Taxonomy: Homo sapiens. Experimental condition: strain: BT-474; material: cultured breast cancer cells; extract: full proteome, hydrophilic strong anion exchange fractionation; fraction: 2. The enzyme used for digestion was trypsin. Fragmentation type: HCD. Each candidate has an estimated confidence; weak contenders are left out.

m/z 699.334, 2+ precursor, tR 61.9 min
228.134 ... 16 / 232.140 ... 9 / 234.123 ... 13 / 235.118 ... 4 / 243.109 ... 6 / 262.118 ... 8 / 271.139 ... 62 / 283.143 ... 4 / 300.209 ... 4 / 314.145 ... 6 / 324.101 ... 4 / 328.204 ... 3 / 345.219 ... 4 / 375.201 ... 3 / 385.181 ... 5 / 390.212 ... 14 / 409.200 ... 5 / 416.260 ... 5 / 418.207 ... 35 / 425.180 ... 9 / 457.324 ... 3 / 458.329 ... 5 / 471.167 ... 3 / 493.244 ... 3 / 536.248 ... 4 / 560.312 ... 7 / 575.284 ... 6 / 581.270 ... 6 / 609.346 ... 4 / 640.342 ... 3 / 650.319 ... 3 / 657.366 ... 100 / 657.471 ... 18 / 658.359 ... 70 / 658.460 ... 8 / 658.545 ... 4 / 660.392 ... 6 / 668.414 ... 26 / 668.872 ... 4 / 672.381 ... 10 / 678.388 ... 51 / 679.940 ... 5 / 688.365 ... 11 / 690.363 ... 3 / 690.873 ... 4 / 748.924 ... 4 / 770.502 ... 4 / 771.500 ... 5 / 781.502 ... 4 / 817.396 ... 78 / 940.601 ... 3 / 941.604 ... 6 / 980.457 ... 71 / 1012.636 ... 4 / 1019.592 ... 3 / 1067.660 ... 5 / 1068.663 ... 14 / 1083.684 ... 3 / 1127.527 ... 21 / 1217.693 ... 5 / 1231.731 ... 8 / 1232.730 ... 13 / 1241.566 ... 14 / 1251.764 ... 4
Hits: {"[Carbamyl]-INFYC[Carbamidomethyl]PGSALGR": "very strong, 99%"}
Chemical formula: C61H92N18O18S; Calculated mass: 1396.6558 Da; Share of listed intensity explained: 55%; Precursor neutral mass: 1396.653 Da
Identified fragments:
| m/z | ion |
|---|---|
| 232.140 | y2 |
| 234.123 | NF-CO internal |
| 262.118 | NF internal |
| 271.139 | b2 |
| 324.101 | YC[Carbamidomethyl] internal |
| 345.219 | y3 |
| 390.212 | a3 |
| 409.200 | y8²⁺ |
| 416.260 | y4 |
| 418.207 | b3 |
| 425.180 | NFY internal |
| 471.167 | FYC[Carbamidomethyl] internal |
| 560.312 | y6 |
| 581.270 | b4 |
| 640.342 | y7-NH3 |
| 657.366 | y7 |
| 817.396 | y8 |
| 980.457 | y9 |
| 1127.527 | y10 |
| 1241.566 | y11 |